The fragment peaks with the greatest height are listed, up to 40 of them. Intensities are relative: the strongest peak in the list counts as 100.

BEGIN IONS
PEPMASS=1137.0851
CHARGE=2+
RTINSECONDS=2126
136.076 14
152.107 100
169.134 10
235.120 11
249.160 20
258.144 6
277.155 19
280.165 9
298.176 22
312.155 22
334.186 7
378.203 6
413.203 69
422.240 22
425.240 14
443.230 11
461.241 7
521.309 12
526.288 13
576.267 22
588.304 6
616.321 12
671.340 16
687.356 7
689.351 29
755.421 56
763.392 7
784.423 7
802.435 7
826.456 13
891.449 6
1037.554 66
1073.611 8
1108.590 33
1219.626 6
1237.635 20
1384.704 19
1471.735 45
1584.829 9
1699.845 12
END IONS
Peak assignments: 422.240 [y3] | 521.309 [y4] | 755.421 [y6] | 826.456 [y7] | 1037.554 [y9] | 1108.590 [y10] | 1237.635 [y11] | 1384.704 [y12] | 1471.735 [y13] | 1584.829 [y14] | 1699.845 [y15] | 277.155 [b2] | 378.203 [b3] | 689.351 [b5] | 802.435 [b6] | 258.144 [y2-NH3] | 1219.626 [y11-H2O] | 671.340 [b5-H2O] | 784.423 [b6-H2O] | 249.160 [a2] | 235.120 [int(PH)] | 280.165 [int(TK(cr)-H2O)] | 298.176 [int(TK(cr))] | 312.155 [int(K(cr)D)] | 334.186 [int(PHV)] | 413.203 [int(TK(cr)D)] | 425.240 [int(K(cr)DI)] | 443.230 [int(YTK(cr)-H2O)] | 461.241 [int(YTK(cr))] | 526.288 [int(TK(cr)DI)] | 576.267 [int(YTK(cr)D)] | 616.321 [int(PNAPHV)] | 136.076 [imm(Y)]
Best hit: IYTK(cr)DISFEAPNAPHVFQK
Probability correct: 99%
Other contenders: none close
PTMs: crotonylation on K4 | Monoisotopic mass: 2272.1528 Da | Precursor mass error: +1.2 ppm | Share of listed intensity explained: 82% | Taxon: Escherichia coli | Order not fixed by the main ion series: I1-Y2, P11-N12, P14-H15, F17-K19

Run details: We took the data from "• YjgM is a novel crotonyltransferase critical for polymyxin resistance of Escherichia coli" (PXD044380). The biological source of the sample is Escherichia coli. The sample was digested using trypsin. The instrument was Q Exactive, and the fragmentation method was HCD.